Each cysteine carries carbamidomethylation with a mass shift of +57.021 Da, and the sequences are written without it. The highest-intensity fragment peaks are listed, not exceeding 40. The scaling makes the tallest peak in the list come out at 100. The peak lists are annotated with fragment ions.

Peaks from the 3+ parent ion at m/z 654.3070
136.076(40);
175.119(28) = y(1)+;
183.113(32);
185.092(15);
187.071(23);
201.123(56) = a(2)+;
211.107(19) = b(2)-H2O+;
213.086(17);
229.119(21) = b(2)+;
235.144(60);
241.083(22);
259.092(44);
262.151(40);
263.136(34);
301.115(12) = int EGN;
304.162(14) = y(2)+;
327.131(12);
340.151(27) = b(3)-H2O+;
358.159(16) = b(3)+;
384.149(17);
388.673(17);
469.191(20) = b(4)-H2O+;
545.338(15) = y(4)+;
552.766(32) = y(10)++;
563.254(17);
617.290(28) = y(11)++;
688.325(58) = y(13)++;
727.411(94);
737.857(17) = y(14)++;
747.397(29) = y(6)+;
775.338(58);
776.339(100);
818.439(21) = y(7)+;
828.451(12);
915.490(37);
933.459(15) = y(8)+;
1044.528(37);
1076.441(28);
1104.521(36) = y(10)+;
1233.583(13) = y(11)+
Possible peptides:
1) EVEEVAAEGNDASDLKER (prob. 0.99)
Mods: none
Chemical formula: C79H129N23O35
Calculated mass: 1959.9021 Da
Mass error: -1.5 ppm
Protein's organism: Frankia alni
Precursor neutral mass: 1959.899 Da
Residues whose order the peaks leave open: E1-V2, G9-N10, S13-D14, L15-K16

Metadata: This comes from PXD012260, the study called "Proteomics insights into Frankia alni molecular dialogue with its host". Species of origin: Frankia alni ACN14a. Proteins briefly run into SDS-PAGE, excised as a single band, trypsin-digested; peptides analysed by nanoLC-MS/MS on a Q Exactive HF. Sample details: strain: ACN14a. For digestion, trypsin was used.